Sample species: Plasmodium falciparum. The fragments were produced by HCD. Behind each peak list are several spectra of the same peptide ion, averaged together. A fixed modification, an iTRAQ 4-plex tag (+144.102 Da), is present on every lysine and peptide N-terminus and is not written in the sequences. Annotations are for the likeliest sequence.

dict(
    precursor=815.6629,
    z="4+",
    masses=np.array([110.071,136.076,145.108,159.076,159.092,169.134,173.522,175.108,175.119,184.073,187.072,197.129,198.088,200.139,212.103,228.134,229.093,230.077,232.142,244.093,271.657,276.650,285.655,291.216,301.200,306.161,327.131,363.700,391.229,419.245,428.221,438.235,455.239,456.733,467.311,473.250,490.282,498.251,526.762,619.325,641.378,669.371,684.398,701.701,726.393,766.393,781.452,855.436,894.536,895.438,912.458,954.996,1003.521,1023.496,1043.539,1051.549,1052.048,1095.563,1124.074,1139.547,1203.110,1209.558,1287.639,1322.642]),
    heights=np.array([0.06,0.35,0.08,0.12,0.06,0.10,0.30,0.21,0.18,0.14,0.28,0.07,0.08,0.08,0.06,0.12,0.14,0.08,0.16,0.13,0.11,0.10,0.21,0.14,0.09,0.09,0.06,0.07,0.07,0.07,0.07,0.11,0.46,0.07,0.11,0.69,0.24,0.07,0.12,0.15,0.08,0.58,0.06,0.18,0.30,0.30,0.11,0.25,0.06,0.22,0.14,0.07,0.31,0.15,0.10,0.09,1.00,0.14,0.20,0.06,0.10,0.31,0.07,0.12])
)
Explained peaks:
  175.119 y1 +R
  306.161 y2 +M
  419.245 y3 +L
  490.282 y4 +A
  619.325 y5 +E
  766.393 y6 +F
  895.438 y7 +E
  1023.496 y8 +Q
  1209.558 y10 +GE
  1322.642 y11 +I
  954.996 y14²⁺ +KWQ
  1003.521 y15²⁺ +P
  1052.048 y16²⁺ +P
  701.701 y16³⁺
  1095.563 y17²⁺ +S
  1124.074 y18²⁺ +G
  1203.110 y20²⁺ +GT
  232.142 b1 +S
  473.250 b4 +PGS
  669.371 b6 +PV
  726.393 b7 +G
  855.436 b8 +E
  912.458 b9 +G
  1043.539 y16-NH3²⁺
  1287.639 y22-NH3²⁺
  455.239 b4-H2O
  1139.547 b12-H2O
  301.200 a2
  641.378 a6
  159.076 GT internal
  169.134 PV-CO internal
  187.072 GE internal
  197.129 PV internal
  244.093 GEG internal
  428.221 QIGE internal
  438.235 PGSPV internal
  467.311 PPK internal
  684.398 PKWQ internal
  781.452 PPKWQ internal
  894.536 PPKWQI internal
  159.092 immonium W
  145.108 cleaved tag
ID: SPGSPVGEGTGSPPKWQIGEQEFEALMR [99%]
Calculated monoisotopic mass: 3258.6223 Da
Matched intensity: 75%
Residues the ladder does not order: P2-S4, P5-V6, K15-Q17, G19-E20